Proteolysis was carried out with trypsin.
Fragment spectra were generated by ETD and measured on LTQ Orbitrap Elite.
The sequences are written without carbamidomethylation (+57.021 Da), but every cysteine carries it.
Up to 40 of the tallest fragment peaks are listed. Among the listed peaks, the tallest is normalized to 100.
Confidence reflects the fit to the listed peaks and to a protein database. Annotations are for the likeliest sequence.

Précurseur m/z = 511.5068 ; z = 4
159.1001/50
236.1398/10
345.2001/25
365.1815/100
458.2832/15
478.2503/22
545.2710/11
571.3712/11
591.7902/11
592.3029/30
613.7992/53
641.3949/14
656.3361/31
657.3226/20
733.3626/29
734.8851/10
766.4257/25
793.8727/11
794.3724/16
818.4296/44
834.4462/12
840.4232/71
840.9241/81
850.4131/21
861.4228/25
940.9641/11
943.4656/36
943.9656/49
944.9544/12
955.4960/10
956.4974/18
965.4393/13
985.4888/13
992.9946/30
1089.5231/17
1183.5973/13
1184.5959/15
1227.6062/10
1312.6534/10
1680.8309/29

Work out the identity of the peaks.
[(365.1815, "c3+"), (840.9241, "z14++ 13C"), (840.4232, "z14++"), (613.7992, "c10++"), (159.1001, "z1+"), (943.9656, "c16++ 13C"), (818.4296, "z7+"), (943.4656, "c16++"), (656.3361, "z11++"), (592.3029, "z10++"), (733.3626, "c6+"), (345.2001, "z3+"), (861.4228, "c7+"), (478.2503, "z8++"), (850.4131, "c14++"), (657.3226, "c11++"), (956.4974, "z8+H+"), (1089.5231, "c9+"), (794.3724, "c13++ 13C"), (458.2832, "z4+"), (1184.5959, "z10+ 13C"), (1183.5973, "z10+"), (834.4462, "y7+"), (793.8727, "c13++"), (571.3712, "z5+"), (545.2710, "c9++"), (236.1398, "c2+"), (955.4960, "z8+")]

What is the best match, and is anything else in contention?
- FAEDPRQEVHSCLLSVR | secure

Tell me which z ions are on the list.
z1, z3, z4, z5, z7, z8, z10, z11 and z14.

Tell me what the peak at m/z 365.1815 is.
m/z 365.1815 is due to c3+, that is, the first 3 residues (FAE), charge 1+.